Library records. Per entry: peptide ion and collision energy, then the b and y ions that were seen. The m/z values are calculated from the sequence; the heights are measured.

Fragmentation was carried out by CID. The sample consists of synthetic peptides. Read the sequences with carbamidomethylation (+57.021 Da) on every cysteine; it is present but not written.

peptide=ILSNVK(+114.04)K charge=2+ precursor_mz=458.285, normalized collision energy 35
> [147.1128, 5] y1
> [227.1754, 27] b2
> [314.2074, 4] b3
> [345.2007, 4] y5²⁺
> [385.2320, 2] b6²⁺
> [389.2507, 9] y2
> [401.7427, 19] y6²⁺
> [428.2504, 3] b4
> [488.3191, 7] y3
> [527.3188, 3] b5
> [602.3621, 8] y4
> [689.3940, 100] y5
> [769.4567, 7] b6
> [802.4781, 8] y6

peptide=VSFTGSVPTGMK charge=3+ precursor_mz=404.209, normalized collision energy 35
> [187.1077, 37] b2
> [267.1412, 37] y5²⁺
> [316.6754, 25] y6²⁺
> [492.2453, 12] b5
> [512.7603, 25] y10²⁺
> [533.2752, 100] y5
> [579.2773, 87] b6
> [678.3457, 37] b7

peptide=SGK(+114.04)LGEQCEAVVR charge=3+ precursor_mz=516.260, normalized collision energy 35
> [175.1190, 12] y1
> [187.1315, 6] y3²⁺
> [250.6450, 1] b4²⁺
> [274.1874, 40] y2
> [287.1714, 2] y5²⁺
> [343.6770, 6] b6²⁺
> [367.1867, 39] y6²⁺
> [373.2558, 55] y3
> [387.1987, 50] b3
> [407.7063, 31] b7²⁺
> [431.2160, 56] y7²⁺
> [444.2929, 100] y4
> [487.7216, 28] b8²⁺
> [495.7373, 18] y8²⁺
> [500.2827, 89] b4
> [524.2480, 13] y9²⁺
> [552.2429, 31] b9²⁺
> [557.3042, 12] b5
> [573.3355, 83] y5
> [580.7900, 66] y10²⁺
> [587.7615, 23] b10²⁺
> [637.2957, 14] b11²⁺
> [686.3468, 34] b6
> [686.8299, 17] b12²⁺
> [701.8590, 23] y11²⁺
> [730.3698, 12] y12²⁺
> [733.3661, 66] y6
> [814.4053, 15] b7
> [861.4247, 8] y7
> [974.4360, 3] b8

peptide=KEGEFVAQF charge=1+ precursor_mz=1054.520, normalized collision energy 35
> [365.1819, 2] y3
> [444.2089, 5] b4
> [591.2773, 18] b5
> [611.3188, 4] y5
> [690.3457, 75] b6
> [761.3828, 65] b7
> [797.3828, 4] y7
> [889.4414, 100] b8
> [926.4254, 5] y8

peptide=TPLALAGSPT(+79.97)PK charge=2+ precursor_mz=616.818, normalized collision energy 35
> [199.1077, 5] b2
> [244.1656, 9] y2
> [312.1918, 15] b3
> [333.6465, 3] y6²⁺
> [369.1651, 4] y7²⁺
> [383.2289, 21] b4
> [425.1796, 5] y3
> [461.2257, 2] y9²⁺
> [496.3130, 24] b5
> [517.7678, 8] y10²⁺
> [522.2324, 49] y4
> [566.2941, 13] y11²⁺
> [567.3501, 100] b6
> [609.2643, 17] y5
> [624.3715, 3] b7
> [666.2858, 57] y6
> [711.4036, 3] b8
> [737.3229, 46] y7
> [808.4564, 2] b9
> [850.4070, 44] y8
> [921.4442, 17] y9
> [989.4703, 3] b10
> [1034.5282, 13] y10
> [1086.5231, 7] b11

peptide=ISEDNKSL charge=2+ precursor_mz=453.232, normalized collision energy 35
> [132.1019, 3] y1
> [201.1234, 43] b2
> [219.1339, 10] y2
> [330.1660, 3] b3
> [344.1690, 4] b6²⁺
> [347.2289, 3] y3
> [353.1743, 4] y6²⁺
> [387.6851, 11] b7²⁺
> [396.6903, 7] y7²⁺
> [445.1929, 44] b4
> [461.2718, 11] y4
> [559.2358, 4] b5
> [576.2988, 29] y5
> [687.3308, 25] b6
> [705.3414, 100] y6
> [774.3629, 29] b7
> [792.3734, 69] y7

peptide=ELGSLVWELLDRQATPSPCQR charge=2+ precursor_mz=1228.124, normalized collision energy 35
> [500.2715, 5] b5
> [560.2609, 12] y4
> [599.3399, 3] b6
> [600.7988, 80] y10²⁺
> [647.2930, 2] y5
> [658.3122, 2] y11²⁺
> [714.8542, 3] y12²⁺
> [744.3458, 37] y6
> [770.4119, 1] b13²⁺
> [771.3963, 36] y13²⁺
> [785.4192, 7] b7
> [805.9305, 2] b14²⁺
> [835.9176, 4] y14²⁺
> [845.3934, 17] y7
> [856.4543, 1] b15²⁺
> [904.9807, 2] b16²⁺
> [914.4618, 7] b8
> [916.4305, 18] y8
> [928.9572, 5] y15²⁺
> [978.4915, 8] y16²⁺
> [997.0231, 3] b18²⁺
> [1027.5459, 18] b9
> [1035.0334, 5] y17²⁺
> [1044.4891, 46] y9
> [1078.5494, 9] y18²⁺
> [1107.0602, 22] y19²⁺
> [1140.6299, 11] b10
> [1163.6023, 66] y20²⁺
> [1200.5902, 100] y10
> [1255.6569, 12] b11
> [1315.6172, 2] y11
> [1411.7579, 23] b12
> [1428.7012, 2] y12
> [1539.8165, 8] b13
> [1541.7853, 5] y13
> [1610.8536, 15] b14
> [1711.9014, 17] b15
> [1856.9072, 1] y15
> [1895.9862, 8] b17

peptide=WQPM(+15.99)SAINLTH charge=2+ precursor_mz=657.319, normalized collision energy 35
> [299.1714, 2] y5²⁺
> [315.1452, 34] b2
> [484.2514, 4] y4
> [500.2500, 42] y9²⁺
> [597.3355, 3] y5
> [755.4046, 2] y7
> [830.3865, 1] b7
> [999.4928, 100] y9